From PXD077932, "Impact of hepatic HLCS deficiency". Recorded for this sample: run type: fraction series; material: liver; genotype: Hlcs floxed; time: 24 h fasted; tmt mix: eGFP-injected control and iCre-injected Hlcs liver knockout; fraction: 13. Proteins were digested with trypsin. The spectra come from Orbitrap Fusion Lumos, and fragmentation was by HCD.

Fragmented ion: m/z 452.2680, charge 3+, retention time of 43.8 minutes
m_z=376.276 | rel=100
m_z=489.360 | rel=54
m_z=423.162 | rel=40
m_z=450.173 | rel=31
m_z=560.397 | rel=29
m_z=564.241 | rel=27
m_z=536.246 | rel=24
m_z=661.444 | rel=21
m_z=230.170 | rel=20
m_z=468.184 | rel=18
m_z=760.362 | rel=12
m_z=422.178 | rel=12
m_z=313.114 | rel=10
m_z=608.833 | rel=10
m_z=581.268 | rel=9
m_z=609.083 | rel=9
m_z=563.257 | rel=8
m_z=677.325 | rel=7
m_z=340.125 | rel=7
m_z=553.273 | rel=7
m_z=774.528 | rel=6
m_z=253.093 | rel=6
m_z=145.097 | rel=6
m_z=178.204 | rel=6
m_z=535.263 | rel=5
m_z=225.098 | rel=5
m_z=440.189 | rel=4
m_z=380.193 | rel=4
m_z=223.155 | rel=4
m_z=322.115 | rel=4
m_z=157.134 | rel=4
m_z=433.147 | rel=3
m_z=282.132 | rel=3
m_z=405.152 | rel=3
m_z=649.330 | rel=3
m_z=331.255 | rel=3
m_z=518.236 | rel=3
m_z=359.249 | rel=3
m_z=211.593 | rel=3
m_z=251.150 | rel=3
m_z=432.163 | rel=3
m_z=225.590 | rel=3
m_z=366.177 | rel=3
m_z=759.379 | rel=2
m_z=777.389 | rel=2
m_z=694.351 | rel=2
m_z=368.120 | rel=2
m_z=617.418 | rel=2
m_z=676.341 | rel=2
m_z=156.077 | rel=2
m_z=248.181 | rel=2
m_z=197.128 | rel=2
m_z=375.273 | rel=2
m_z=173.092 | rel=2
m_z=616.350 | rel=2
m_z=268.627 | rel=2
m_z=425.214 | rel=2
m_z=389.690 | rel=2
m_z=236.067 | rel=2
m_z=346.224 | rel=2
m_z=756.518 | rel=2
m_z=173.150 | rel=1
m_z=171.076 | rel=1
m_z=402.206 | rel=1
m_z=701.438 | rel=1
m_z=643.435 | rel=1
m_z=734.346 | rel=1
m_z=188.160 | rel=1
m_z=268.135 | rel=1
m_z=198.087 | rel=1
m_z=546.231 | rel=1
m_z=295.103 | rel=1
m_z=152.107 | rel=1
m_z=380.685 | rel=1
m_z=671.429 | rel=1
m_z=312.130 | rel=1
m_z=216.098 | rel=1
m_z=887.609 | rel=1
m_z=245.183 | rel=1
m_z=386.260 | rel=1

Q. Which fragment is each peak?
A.
internal TA-CO	145.10
internal TA	173.09
b2-H2O	198.09
b2	216.10
internal HI-CO	223.16
internal DH-CO	225.10
b4-H2O++	225.59
intact tag	230.17
y2++	245.18
internal HI	251.15
internal DH	253.09
b5-H2O++	282.13
b3-H2O	313.11
internal SDH-H2O	322.12
internal SDH	340.13
y1-NH3	359.25
internal DHI	366.18
y1	376.28
b7-NH3++	389.69
a4	440.19
b4-H2O	450.17
b4	468.18
y2	489.36
a5	553.27
y3	560.40
b5-H2O	563.26
b5-NH3	564.24
b5	581.27
y4-H2O	643.44
y4	661.44
b6-H2O	676.34
b6-NH3	677.33
b6	694.35
y5-H2O	756.52
y5	774.53
b7-H2O	777.39
y6	887.61

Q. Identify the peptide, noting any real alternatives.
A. QSDHILTALK[+229.1629] (confidence 0.99)

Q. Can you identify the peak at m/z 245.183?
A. It is y2++ at m/z 245.183: the last 2 residues (LK), charge 2+.

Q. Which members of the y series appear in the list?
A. y1, y2, y3, y4, y5 and y6.